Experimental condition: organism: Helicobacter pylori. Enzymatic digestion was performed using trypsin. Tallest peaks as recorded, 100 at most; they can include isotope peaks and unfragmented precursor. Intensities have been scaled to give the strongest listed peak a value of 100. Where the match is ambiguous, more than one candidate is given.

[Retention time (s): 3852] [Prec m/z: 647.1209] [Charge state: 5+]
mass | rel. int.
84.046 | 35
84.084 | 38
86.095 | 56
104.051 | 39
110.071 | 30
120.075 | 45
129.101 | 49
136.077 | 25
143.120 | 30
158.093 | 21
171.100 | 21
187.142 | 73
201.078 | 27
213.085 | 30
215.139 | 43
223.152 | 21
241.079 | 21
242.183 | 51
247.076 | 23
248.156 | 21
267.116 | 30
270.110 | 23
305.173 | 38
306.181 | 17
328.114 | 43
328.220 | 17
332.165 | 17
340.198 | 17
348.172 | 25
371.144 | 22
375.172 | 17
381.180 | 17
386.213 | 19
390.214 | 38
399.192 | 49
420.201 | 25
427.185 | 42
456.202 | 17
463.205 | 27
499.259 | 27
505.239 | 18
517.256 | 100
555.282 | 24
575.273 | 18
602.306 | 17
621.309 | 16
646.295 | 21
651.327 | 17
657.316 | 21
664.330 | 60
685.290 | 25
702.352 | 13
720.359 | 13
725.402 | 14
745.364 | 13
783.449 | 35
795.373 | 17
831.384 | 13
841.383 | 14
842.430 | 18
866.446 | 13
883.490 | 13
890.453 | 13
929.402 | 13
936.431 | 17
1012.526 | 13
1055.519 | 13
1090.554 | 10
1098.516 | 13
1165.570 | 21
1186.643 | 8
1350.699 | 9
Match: TLLKPNDVM[+15.9949]DGVASMIHEVGIEAMFPDGTK 60%; or TLLKPNDVMDGVASM[+15.9949]IHEVGIEAMFPDGTK 30%
Organism: Helicobacter pylori
Fragment ions (first sequence):
84.046: Imm-E-H2O
86.095: Imm-L/I
104.051: Imm-M
110.071: Imm-H
129.101: y1-H2O
187.142: a2
215.139: b2
248.156: y2
270.110: int. PDG
328.220: b3
332.165: int. SMI
340.198: int. KPN
420.201: y4
499.259: y5-H2O
517.256: y5
621.309: y17+++
664.330: y6
720.359: b14-H2O++
795.373: y7
842.430: b16-H2O++
1165.570: y11